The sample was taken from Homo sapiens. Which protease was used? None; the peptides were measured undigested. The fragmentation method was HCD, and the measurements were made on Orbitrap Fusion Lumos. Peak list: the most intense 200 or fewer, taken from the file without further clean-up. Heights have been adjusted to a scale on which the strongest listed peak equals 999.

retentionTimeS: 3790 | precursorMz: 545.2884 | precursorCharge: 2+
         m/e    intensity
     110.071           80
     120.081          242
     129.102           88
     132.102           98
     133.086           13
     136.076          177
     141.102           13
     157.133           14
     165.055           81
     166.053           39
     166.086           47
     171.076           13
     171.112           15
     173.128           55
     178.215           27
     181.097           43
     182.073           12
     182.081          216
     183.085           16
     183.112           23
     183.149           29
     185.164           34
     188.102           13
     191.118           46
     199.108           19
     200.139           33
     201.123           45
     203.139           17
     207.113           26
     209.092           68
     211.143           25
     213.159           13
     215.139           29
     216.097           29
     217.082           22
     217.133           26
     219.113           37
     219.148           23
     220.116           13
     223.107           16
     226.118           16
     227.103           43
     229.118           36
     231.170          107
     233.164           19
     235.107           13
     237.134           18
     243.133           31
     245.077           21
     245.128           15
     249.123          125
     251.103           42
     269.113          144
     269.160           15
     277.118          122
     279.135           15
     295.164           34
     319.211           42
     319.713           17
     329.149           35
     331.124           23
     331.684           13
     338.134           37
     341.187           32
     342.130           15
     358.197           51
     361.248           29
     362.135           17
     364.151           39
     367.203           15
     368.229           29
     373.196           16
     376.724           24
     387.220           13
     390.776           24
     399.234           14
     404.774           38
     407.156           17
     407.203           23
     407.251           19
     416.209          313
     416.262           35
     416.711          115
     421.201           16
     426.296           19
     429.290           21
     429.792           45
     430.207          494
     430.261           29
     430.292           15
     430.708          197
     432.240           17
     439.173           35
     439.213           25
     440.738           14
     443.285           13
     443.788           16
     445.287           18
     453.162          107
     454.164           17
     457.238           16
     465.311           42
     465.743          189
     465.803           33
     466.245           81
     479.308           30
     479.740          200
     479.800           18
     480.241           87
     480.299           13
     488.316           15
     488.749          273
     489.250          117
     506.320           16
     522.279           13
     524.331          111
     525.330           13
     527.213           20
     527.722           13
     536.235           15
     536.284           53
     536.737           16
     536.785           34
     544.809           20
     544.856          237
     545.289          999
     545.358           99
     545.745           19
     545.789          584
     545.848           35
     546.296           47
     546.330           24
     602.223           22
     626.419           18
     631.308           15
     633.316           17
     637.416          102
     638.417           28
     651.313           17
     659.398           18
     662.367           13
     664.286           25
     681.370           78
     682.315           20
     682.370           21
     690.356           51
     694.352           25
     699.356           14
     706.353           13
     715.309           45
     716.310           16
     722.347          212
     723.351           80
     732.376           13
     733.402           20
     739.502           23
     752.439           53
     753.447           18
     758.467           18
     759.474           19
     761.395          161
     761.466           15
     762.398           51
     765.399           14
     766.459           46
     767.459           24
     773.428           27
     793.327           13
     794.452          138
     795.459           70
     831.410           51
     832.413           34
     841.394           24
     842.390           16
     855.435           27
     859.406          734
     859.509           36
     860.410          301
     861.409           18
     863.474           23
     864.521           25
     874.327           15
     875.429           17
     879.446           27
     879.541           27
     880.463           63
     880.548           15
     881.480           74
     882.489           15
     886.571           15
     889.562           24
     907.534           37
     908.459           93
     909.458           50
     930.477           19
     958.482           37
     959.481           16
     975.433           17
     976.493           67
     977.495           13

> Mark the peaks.
y1+ +L 132.102, y2+ +V 231.170, y3+ +H 368.229, y4+ +R 524.331, y5+ +L 637.416, y5++ 319.211, y6+ +D 752.439, y6++ 376.724, y7+ +E 881.480, b2+ +(pyro)-QP 209.092, b3+ +E 338.134, b4+ +D 453.162, b6+ +LR 722.347, b7+ +H 859.406, b7++ 430.207, b8+ +V 958.482, b8++ 479.740, y2-H2O+ 213.159, y4-H2O+ 506.320, y7-H2O+ 863.474, y7-H2O++ 432.240, b7-H2O+ 841.394, b7-H2O++ 421.201, a2+ 181.097, a6+ 694.352, a7+ 831.410, a8+ 930.477, precursor-H2O++ 536.284, precursor++ 545.289, int. PED 342.130, int. LRH 407.251, int. DLRH 522.279, imm(H) 110.071, y5++ 13C 319.713, b7++ 13C 430.708, b4+ 13C 454.164, b8++ 13C 480.241, y4+ 13C 525.330, precursor-H2O++ 13C 536.785, precursor++ 13C 545.789, precursor++ 13C2 546.296, y5+ 13C 638.417, b6+ 13C 723.351, y6+ 13C 753.447, a7+ 13C 832.413, b7-H2O+ 13C 842.390, b7+ 13C 860.410, b7+ 13C2 861.409, y7+ 13C 882.489, b8+ 13C 959.481

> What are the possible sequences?
(pyro)-QPEDLRHVL (prob. 99%)
Probable second peptide in the scan: YADRALAFY, 2+, precursor 545.27. Ions: y1+ 182.081, b2+ 235.107, y2+ 329.149, b6+ 690.356, b7+ 761.395, y7+ 855.435, b8+ 908.459